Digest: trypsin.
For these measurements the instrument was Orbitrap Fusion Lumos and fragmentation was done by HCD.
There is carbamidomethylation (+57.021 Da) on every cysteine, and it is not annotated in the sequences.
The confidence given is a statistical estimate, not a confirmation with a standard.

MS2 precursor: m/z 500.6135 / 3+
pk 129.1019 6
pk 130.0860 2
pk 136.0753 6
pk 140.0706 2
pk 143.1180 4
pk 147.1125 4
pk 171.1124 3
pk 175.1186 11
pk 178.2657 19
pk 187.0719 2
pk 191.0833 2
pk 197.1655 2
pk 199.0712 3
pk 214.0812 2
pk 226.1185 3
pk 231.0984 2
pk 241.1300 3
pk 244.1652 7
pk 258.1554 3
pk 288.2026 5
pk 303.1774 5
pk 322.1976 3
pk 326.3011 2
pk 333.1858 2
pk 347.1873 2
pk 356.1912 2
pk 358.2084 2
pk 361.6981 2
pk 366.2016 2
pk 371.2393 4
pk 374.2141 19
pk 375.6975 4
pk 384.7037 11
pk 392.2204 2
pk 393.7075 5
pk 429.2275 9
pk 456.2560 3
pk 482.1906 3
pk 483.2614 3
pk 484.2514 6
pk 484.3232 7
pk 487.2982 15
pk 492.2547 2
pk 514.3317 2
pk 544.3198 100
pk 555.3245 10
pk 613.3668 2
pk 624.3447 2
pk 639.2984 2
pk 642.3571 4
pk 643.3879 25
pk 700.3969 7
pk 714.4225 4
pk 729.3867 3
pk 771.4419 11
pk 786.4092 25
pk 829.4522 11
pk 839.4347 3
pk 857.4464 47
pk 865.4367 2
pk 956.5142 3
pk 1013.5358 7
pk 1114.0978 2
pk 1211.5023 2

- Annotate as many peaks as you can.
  {"143.1180": "int. AV-CO", "171.1124": "int. AV", "175.1186": "y(1)", "241.1300": "b(2)-NH3", "258.1554": "b(2)", "303.1774": "y(2)", "322.1976": "y(6)++", "356.1912": "b(7)-H2O++", "374.2141": "y(3)", "384.7037": "b(8)-H2O++", "393.7075": "b(8)++", "429.2275": "b(9)++", "456.2560": "b(4)", "487.2982": "y(4)", "544.3198": "y(5)", "555.3245": "b(5)", "624.3447": "b(6)-H2O", "642.3571": "b(6)", "643.3879": "y(6)", "714.4225": "y(7)", "729.3867": "b(7)", "771.4419": "y(8)", "786.4092": "b(8)", "829.4522": "a(9)", "839.4347": "b(9)-H2O", "857.4464": "b(9)", "956.5142": "b(10)", "1013.5358": "b(11)"}

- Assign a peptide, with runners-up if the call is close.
  TRPTVSSGAVGLAQR
Certainty: firm, 99%

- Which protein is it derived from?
  Medium-chain specific acyl-CoA dehydrogenase, mitochondrial (ACADM, A0A096MU11, Papio anubis), residues 313 to 327.

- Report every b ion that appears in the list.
  b2, b4, b5, b6, b7, b8, b9, b10 and b11.

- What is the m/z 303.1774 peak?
  That peak, m/z 303.1774, is y(2): the last 2 residues (QR), charge 1+.